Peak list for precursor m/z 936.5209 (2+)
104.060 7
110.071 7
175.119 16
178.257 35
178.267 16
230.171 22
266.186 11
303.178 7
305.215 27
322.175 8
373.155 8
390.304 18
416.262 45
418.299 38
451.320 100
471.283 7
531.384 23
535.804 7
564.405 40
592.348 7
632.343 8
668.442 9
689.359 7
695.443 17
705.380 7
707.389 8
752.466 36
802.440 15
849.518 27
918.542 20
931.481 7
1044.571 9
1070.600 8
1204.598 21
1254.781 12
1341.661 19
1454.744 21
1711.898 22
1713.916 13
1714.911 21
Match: (+304.21)-ILHC(+57.02)LELASDIQR
Probability correct: 99%
Molecular formula: C75[13C]7H139N21[15N]2O24S | Calculated mass: 1871.0260 Da | Error: +0.7 ppm | Share of listed intensity explained: 41% | Cleavages seen: 10 of 12 | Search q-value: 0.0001 | Neutral mass: 1871.027 Da | Order taken from the database: A8-D10
Fragment annotation: 110.07 [H immonium] | 175.12 [y1] | 303.18 [y2] | 305.22 [cleaved tag] | 390.30 [a1] | 416.26 [y3] | 418.30 [b1] | 531.38 [b2] | 535.80 [b6^2+] | 592.35 [b7^2+] | 668.44 [b3] | 689.36 [y6] | 802.44 [y7] | 931.48 [y8] | 1044.57 [y9] | 1070.60 [b6] | 1204.60 [y10] | 1341.66 [y11] | 1454.74 [y12]

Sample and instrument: The sample was obtained from Mus musculus. Recorded for this sample: material: heart. Digest: trypsin. Measured on Orbitrap Fusion Lumos (HCD).